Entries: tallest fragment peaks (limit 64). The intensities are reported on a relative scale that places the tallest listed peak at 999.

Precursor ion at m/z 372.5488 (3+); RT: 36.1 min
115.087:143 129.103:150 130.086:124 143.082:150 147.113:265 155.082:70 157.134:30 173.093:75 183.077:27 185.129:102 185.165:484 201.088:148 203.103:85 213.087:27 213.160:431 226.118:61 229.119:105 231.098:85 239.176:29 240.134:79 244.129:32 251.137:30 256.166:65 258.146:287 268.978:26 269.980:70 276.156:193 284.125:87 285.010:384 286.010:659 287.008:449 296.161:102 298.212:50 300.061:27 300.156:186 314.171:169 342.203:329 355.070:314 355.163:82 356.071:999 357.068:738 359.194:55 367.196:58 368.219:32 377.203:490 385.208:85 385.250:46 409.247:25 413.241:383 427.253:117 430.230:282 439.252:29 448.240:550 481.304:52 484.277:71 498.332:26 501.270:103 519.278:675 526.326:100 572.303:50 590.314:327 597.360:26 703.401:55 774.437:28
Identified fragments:
  147.113 y1 +K
  276.156 y2 +E
  377.203 y3 +T
  448.240 y4 +A
  519.278 y5 +A
  590.314 y6 +A
  703.401 y7 +L
  774.437 y8 +A
  213.160 b2 +LV
  342.203 b3 +E
  413.241 b4 +A
  526.326 b5 +L
  597.360 b6 +A
  129.103 y1-18
  130.086 y1-17
  258.146 y2-18
  359.194 y3-18
  430.230 y4-18
  501.270 y5-18
  251.137 y5-18^2
  572.303 y6-18
  185.165 a2
  498.332 a5
  115.087 int(AA-28)
  143.082 int(AA)
  155.082 int(AT-18)
  157.134 int(AL-28)
  173.093 int(AT)
  183.077 int(EA-18)
  185.129 int(AL)
  201.088 int(EA)
  203.103 int(TE-28)
  213.087 int(TE-18)
  226.118 int(AAT-18)
  229.119 int(VE)
  231.098 int(TE)
  244.129 int(AAT)
  256.166 int(ALA)
  296.161 int(EAL-18)
  300.156 int(VEA)
  314.171 int(EAL)
  385.208 int(EALA)
Candidate sequences:
  LVEALAAATEK [99%]
PTMs: none; Monoisotopic mass: 1114.6234 Da; Error: +1.1 ppm; Share of listed intensity explained: 62%; Backbone bonds with an ion: 9 of 10; From protein: Tudor-interacting repair regulator protein (NUDT16L1, Q9BRJ7); Position in protein: 188-198; Species: Homo sapiens; Order not fixed by the main ion series: L1-V2

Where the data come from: Taxon: Homo sapiens. For digestion, trypsin was used. Frag. method: HCD.